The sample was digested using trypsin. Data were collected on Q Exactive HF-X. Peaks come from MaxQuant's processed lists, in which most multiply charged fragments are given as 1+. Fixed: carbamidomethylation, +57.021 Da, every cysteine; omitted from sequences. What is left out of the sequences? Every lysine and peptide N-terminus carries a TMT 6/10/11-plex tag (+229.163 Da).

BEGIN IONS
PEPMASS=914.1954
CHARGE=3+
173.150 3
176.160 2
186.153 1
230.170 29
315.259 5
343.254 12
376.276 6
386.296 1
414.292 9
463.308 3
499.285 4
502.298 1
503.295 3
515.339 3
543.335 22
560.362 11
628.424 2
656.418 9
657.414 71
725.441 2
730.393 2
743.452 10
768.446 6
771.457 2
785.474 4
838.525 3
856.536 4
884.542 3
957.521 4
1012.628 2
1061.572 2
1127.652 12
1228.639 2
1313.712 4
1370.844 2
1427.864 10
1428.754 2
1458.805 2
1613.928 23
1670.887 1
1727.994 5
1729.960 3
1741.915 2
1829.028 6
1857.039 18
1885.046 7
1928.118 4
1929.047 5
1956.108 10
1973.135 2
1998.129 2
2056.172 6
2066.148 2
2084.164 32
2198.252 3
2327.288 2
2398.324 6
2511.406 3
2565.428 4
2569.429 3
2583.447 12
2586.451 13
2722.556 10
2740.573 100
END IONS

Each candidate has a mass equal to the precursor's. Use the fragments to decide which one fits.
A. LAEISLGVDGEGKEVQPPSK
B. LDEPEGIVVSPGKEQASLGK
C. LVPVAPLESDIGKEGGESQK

A
Per candidate, the matched b and y ions number 27 for A, 3 for B and 3 for C.

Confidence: 0.99
Peak labels: 230.170 -> cleaved tag | 315.259 -> a1 | 343.254 -> b1 | 376.276 -> y1 | 386.296 -> a2 | 414.292 -> b2 | 463.308 -> y2 | 515.339 -> a3 | 543.335 -> b3 | 560.362 -> y3 | 628.424 -> a4 | 656.418 -> b4 | 657.414 -> y4 | 725.441 -> b5-H2O | 743.452 -> b5 | 768.446 -> y5-NH3 | 785.474 -> y5 | 838.525 -> b6-H2O | 856.536 -> b6 | 884.542 -> y6 | 1012.628 -> b8 | 1127.652 -> b9 | 1313.712 -> b11 | 1370.844 -> y8 | 1427.864 -> y9 | 1613.928 -> y11 | 1727.994 -> b13 | 1857.039 -> b14 | 1885.046 -> y14 | 1928.118 -> a15 | 1956.108 -> b15 | 1998.129 -> y15 | 2056.172 -> a16 | 2066.148 -> b16-H2O | 2084.164 -> b16 | 2198.252 -> y17 | 2327.288 -> y18 | 2398.324 -> y19 | 2740.573 -> prec